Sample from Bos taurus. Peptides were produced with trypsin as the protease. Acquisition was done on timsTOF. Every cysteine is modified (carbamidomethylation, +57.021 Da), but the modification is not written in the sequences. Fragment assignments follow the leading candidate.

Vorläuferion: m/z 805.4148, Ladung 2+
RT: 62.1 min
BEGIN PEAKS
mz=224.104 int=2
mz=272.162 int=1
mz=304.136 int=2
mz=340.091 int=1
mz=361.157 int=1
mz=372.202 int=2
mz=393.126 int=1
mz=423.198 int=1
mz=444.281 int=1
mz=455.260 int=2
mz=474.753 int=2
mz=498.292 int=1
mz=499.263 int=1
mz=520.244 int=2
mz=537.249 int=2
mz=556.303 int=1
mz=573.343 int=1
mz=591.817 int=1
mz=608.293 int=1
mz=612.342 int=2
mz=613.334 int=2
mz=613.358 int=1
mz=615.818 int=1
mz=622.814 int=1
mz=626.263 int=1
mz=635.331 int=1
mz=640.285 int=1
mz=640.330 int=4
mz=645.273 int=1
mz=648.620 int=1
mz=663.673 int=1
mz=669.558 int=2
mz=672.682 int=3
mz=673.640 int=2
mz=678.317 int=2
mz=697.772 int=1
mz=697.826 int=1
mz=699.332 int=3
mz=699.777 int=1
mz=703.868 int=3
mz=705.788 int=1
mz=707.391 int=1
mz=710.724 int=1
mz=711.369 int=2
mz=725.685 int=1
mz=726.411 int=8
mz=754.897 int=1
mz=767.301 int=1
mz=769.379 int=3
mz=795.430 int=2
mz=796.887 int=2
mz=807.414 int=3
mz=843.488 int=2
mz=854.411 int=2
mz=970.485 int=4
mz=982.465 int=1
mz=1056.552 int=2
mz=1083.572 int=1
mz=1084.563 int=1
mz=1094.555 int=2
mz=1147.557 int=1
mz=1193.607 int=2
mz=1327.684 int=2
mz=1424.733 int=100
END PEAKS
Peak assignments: 444.28: y4 | 726.41: y7 | 970.49: y9 | 1083.57: y10 | 615.82: y11++ | 1327.68: y12 | 1424.73: y13 | 769.38: b7 | 612.34: y6-NH3 | 703.87: y13-H2O++ | 796.89: parent-NH3++ | 455.26: internal PPFL | 699.33: internal PPFLED
Proposed peptide: NAPPFLEDPGQLPSK 0.99
PTMs: none
Formula: C73H112N18O23
Calculated monoisotopic mass: 1608.8148 Da
Error: +0.2 ppm
Share of listed intensity explained: 62%
Bond coverage: 8 of 14
Protein match: Mitochondrial import inner membrane translocase subunit Tim17-B (TIMM17B, Q2HJE9)
Position in protein: 143-157
Precursor neutral mass: 1608.815 Da
Stretches of unproven order: N1-A2, P9-Q11, L12-K15